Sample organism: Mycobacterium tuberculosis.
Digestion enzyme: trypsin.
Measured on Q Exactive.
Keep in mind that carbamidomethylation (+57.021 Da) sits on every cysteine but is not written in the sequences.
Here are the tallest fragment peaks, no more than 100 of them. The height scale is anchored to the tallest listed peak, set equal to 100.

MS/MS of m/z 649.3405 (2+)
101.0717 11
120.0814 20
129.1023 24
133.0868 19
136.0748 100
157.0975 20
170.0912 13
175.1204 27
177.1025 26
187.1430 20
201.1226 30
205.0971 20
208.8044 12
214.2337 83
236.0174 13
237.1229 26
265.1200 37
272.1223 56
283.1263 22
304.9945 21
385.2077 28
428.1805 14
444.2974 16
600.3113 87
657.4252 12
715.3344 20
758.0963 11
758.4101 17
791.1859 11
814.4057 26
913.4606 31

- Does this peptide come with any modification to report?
  No.

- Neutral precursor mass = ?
  The neutral mass is 1296.666 Da, from (m/z − 1.00728) × 2.

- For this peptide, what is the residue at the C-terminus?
  Arginine, R.

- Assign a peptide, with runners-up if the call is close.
  GVDIVVDPVGGDR
Posterior probability: 0.99
Competing matches: none close

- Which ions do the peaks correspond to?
  129.1023 a2, 157.0975 b2, 175.1204 y1, 272.1223 b3, 385.2077 b4, 600.3113 y6, 715.3344 y7, 814.4057 y8, 913.4606 y9

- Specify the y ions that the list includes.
  y1, y6, y7, y8 and y9.